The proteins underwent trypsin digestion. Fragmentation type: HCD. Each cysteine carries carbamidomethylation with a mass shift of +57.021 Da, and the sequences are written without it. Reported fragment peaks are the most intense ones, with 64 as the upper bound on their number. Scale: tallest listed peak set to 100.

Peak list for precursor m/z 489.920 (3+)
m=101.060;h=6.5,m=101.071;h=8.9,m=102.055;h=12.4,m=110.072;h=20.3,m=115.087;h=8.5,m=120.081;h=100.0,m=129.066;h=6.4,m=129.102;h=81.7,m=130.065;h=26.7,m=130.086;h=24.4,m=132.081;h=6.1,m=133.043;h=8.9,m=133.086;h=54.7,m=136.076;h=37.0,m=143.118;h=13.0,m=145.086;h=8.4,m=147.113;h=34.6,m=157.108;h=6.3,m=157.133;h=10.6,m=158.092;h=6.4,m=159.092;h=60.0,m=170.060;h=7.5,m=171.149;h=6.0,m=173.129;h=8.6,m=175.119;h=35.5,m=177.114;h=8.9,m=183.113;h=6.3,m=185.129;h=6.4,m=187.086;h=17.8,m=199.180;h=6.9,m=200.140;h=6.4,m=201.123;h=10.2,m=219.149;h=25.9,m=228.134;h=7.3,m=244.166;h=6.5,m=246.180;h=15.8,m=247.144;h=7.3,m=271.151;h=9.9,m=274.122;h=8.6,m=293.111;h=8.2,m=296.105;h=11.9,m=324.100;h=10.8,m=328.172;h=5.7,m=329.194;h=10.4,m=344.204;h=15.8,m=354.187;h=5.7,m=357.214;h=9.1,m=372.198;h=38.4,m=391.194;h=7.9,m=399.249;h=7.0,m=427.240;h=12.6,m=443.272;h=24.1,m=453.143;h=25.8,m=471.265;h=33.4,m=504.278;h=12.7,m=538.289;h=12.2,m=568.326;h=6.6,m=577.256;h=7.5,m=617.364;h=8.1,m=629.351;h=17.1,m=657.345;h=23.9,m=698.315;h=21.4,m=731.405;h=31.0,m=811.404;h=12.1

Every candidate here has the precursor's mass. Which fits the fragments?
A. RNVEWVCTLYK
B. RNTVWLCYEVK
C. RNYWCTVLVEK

It is B, RNTVWLCYEVK.

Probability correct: 99%
Assignments:
* 102.055 = imm. E
* 129.102 = y1-H2O
* 130.086 = y1-NH3
* 133.043 = imm. C(cam)
* 136.076 = imm. Y
* 147.113 = y1
* 159.092 = imm. W
* 246.180 = y2
* 271.151 = b2
* 344.204 = a3
* 354.187 = b3-H2O
* 357.214 = y3-H2O
* 372.198 = b3
* 443.272 = a4
* 453.143 = CYE internal
* 471.265 = b4
* 538.289 = y4
* 629.351 = a5
* 657.345 = b5
* 698.315 = y5
* 811.404 = y6